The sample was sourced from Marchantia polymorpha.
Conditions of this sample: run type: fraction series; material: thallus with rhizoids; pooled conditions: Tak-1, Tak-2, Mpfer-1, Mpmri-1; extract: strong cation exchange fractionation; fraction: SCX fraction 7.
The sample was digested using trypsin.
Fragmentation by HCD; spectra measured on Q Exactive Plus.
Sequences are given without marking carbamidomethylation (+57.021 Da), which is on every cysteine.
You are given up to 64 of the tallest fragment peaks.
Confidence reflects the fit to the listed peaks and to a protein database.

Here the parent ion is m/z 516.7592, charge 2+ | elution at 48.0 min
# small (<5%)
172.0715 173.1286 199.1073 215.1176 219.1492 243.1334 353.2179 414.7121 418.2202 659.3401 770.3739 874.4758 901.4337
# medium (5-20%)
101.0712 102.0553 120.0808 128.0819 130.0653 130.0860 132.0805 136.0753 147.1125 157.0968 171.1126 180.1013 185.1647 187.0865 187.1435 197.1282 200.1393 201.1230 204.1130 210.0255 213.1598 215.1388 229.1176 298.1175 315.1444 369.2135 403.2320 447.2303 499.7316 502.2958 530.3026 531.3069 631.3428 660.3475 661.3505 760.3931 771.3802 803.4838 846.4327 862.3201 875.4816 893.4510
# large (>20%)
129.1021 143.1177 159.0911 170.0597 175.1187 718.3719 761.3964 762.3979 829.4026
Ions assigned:
718.3719 y(6)
159.0911 immonium W
829.4026 y(7)-NH3
175.1187 y(1)
298.1175 b(2)-NH3
846.4327 y(7)
502.2958 y(4)
631.3428 y(5)
315.1444 b(2)
403.2320 y(3)
102.0553 immonium E
101.0712 immonium Q
414.7121 y(7)-H2O²⁺
Candidates:
- WQSEVLDR, probability 0.99
Mods: none; Precursor error: +0.2 ppm; Share of listed intensity explained: 33%; Bonds covered: 6 of 7; Observed mass: 1031.504 Da